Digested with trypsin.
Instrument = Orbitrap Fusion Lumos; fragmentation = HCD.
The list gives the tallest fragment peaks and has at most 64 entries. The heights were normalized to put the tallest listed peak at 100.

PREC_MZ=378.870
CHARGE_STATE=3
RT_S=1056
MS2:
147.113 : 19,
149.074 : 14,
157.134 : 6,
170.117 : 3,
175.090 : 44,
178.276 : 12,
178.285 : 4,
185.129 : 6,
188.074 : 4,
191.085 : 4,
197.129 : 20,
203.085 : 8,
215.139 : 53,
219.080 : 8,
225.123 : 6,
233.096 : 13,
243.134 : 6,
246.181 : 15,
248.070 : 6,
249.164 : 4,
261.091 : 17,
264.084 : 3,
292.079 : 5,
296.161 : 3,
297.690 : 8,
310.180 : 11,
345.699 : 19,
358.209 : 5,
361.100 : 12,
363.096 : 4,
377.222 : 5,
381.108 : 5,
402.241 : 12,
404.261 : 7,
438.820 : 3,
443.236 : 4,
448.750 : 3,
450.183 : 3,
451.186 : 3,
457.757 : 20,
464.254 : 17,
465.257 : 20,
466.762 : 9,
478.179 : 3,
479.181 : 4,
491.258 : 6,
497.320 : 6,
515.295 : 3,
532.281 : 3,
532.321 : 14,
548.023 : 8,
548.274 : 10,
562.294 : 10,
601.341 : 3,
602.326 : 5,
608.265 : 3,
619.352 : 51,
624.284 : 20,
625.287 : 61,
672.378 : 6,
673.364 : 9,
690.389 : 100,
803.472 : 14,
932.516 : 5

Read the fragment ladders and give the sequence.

Since the precursor at m/z 378.870 has charge 3+, its neutral mass is 1133.588 Da.

The y-ion series, read from the C-terminus, with a start of 19.018 (water plus a proton):
y1 147.113: +128.095 = K
y3 404.261: +257.148 = maybe E + K, or R + T; order not shown
y4 532.321: +128.060 = Q
y5 619.352: +87.031 = S
y6 690.389: +71.037 = A
y7 803.472: +113.083 = L/I
y8 932.516: +129.044 = E
End of the y ladder to MH+: 202.08 = maybe A + M, or T + T; order not shown

The steps fix <gap 202.08>ELASQ<gap 257.148>K, where a mass stands for residues that they leave open. Leu and Ile weigh the same, so both are written L.

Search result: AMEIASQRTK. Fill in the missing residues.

- AM: calculated 202.078, observed 202.08
- RT: calculated 257.149, observed 257.148
Peptide mass: 1133.586 Da (calculated).

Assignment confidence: almost certain, 99%
Marked peaks:
147.11 y1
404.26 y3
532.32 y4
619.35 y5
310.18 y5^2+
690.39 y6
345.70 y6^2+
803.47 y7
402.24 y7^2+
932.52 y8
466.76 y8^2+
532.28 y9^2+
203.09 b2
515.30 y4-NH3
601.34 y5-H2O
602.33 y5-NH3
672.38 y6-H2O
673.36 y6-NH3
457.76 y8-H2O^2+
175.09 a2
157.13 int(IA-CO)
185.13 int(IA)
215.14 int(EI-CO)
225.12 int(EI-H2O)
233.10 int(ME-CO)
243.13 int(EI)
261.09 int(ME)
443.24 int(ASQR)